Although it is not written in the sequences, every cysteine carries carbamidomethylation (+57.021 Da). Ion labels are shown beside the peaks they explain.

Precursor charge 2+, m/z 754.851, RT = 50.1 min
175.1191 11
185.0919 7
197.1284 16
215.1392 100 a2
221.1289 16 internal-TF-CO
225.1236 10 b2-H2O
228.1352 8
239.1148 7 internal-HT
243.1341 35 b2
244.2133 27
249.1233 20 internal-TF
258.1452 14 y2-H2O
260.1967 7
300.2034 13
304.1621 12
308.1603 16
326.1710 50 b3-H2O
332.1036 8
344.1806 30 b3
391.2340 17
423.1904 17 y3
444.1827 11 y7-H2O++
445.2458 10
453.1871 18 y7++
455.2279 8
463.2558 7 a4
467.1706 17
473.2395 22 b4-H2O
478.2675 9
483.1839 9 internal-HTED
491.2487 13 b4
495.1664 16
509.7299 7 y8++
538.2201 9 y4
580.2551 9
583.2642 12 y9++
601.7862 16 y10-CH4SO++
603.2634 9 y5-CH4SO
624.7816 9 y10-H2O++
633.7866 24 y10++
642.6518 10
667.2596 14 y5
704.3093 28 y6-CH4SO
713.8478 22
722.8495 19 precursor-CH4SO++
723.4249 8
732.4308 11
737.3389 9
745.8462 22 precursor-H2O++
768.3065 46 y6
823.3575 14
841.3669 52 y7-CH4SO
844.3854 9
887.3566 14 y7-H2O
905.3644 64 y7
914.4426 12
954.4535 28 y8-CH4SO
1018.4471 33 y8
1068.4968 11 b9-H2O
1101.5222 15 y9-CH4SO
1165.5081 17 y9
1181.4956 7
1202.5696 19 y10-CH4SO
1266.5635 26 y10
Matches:
1) EITFLHTEDM[+15.9949]EK (0.99)
PTMs: oxidation on M10; Theoretical neutral mass: 1507.6865 Da; Intensity explained: 74%; Cleavages seen: 8 of 11; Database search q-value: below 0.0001; Protein match: Aspartate--ammonia ligase, putative (EHI_148470, C4LT17); Stretches of unproven order: E1-I2, M10-K12

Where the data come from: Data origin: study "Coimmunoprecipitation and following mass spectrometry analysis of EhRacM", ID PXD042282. Organism: Entamoeba histolytica HM-1:IMSS. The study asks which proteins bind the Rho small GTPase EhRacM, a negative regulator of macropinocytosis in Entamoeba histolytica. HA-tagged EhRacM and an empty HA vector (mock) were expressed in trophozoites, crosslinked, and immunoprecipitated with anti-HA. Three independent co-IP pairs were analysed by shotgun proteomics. Experimental condition: strain: HM-1:IMSS; material: trophozoites; genotype: HA-EhRacM overexpression; treatment: DSP crosslinking; medium: BIS medium; extract: anti-HA co-immunoprecipitation eluate. Protease: trypsin. Data acquired on Orbitrap Fusion Lumos.